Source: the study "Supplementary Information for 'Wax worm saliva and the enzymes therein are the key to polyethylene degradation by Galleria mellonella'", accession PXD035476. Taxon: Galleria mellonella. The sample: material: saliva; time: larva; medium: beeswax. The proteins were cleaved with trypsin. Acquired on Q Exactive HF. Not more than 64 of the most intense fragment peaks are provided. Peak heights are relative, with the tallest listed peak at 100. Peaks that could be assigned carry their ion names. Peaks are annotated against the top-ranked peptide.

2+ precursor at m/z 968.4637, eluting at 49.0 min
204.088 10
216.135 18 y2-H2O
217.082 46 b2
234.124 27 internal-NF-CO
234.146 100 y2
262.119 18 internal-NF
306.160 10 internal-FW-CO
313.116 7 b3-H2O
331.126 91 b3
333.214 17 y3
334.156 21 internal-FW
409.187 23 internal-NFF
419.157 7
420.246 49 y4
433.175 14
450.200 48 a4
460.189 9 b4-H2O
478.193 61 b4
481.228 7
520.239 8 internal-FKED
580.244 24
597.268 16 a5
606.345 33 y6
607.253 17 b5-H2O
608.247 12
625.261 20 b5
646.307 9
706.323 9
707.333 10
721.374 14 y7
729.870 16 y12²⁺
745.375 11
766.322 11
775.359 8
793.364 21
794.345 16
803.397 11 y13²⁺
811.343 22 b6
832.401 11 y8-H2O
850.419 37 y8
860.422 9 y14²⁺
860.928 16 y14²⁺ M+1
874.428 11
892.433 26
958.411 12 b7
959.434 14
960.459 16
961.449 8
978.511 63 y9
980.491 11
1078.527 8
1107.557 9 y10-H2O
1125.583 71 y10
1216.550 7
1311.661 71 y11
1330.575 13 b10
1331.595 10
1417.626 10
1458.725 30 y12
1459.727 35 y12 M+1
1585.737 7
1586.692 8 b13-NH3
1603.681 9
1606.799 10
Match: SENFFWFKEDSVSVSK
How sure: 99%
Formula: C90H126N20O28 | Calculated mass: 1934.9050 Da | Precursor mass error: +4.0 ppm | Cleavages seen: 12 of 15 | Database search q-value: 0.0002 | Protein match: Arylphorin-like (LOC113516215, A0ABM3N0F0) | Organism: Galleria mellonella